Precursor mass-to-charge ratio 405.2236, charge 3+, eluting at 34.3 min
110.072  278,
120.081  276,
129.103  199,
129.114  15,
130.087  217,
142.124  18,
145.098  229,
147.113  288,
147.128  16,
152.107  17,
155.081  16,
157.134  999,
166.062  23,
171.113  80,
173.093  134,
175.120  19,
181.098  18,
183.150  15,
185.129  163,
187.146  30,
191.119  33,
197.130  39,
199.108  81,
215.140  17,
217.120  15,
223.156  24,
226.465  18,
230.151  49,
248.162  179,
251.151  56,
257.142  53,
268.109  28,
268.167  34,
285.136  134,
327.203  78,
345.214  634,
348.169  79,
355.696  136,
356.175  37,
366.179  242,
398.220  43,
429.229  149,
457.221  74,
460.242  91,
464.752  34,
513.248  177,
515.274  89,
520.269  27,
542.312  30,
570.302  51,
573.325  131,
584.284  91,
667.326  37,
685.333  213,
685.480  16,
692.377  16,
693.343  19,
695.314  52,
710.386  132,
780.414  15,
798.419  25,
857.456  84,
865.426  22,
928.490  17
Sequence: ALTAFHLDPTK - firm
Intensity explained: 87% | Backbone bonds with an ion: 9 of 10 | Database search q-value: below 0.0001 | Observed mass: 1212.649 Da
Peak assignments:
- 147.113: y1
- 248.162: y2
- 345.214: y3
- 460.242: y4
- 573.325: y5
- 710.386: y6
- 355.696: y6(2+)
- 857.456: y7
- 429.229: y7(2+)
- 928.490: y8
- 464.752: y8(2+)
- 515.274: y9(2+)
- 185.129: b2
- 129.103: y1-H2O
- 130.087: y1-NH3
- 230.151: y2-H2O
- 327.203: y3-H2O
- 692.377: y6-H2O
- 268.167: b3-H2O
- 157.134: a2
- 145.098: int. TA-CO
- 155.081: int. TA-H2O
- 171.113: int. PT-CO
- 173.093: int. TA
- 181.098: int. PT-H2O
- 187.146: int. LT-CO
- 197.130: int. LT-H2O
- 199.108: int. PT
- 215.140: int. LT
- 223.156: int. HL-CO
- 251.151: int. HL
- 257.142: int. FH-CO
- 285.136: int. FH
- 356.175: int. AFH
- 366.179: int. HLD
- 398.220: int. FHL
- 457.221: int. TAFH
- 513.248: int. FHLD
- 110.072: immonium H
- 120.081: immonium F

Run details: enzyme=trypsin. Fragmentation mode: HCD.